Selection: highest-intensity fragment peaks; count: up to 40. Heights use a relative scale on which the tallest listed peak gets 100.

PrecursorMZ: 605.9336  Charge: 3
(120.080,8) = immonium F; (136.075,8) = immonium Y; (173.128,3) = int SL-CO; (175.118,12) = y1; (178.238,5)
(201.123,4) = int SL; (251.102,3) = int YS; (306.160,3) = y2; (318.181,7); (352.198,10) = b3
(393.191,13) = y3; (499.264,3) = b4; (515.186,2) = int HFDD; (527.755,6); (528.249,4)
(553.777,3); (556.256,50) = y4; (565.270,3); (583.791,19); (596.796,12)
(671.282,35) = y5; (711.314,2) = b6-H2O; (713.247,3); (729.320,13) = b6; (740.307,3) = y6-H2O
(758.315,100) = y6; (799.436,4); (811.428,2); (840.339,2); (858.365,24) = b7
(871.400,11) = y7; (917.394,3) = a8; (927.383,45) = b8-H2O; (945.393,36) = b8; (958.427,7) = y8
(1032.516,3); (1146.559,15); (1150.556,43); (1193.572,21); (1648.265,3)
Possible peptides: {"TLHFDDESLSDYSMR": 0.99}
Modifications: none | Formula: C77H114N20O29S | Bonds covered: 11 of 14 | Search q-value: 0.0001 | From protein: Uncharacterized protein LOC113492339 isoform X1 (LOC113492339, A0A7E5VBF2) | Taxon: Trichoplusia ni | Measured neutral mass: 1814.779 Da

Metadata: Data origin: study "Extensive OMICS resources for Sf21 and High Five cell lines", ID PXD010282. The study's record names Spodoptera frugiperda and Trichoplusia ni. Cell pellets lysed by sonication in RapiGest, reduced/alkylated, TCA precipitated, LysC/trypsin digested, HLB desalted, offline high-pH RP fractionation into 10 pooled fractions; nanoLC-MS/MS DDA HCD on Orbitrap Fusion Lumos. Sample conditions: strain: High Five; material: cells; extract: tryptic peptides, high pH reversed-phase prefractionated; method: MaxQuant Andromeda peak list, HCD FTMS. The peptides come from proteins digested with trypsin. The software merged each recognised isotope cluster into one peak at charge 1.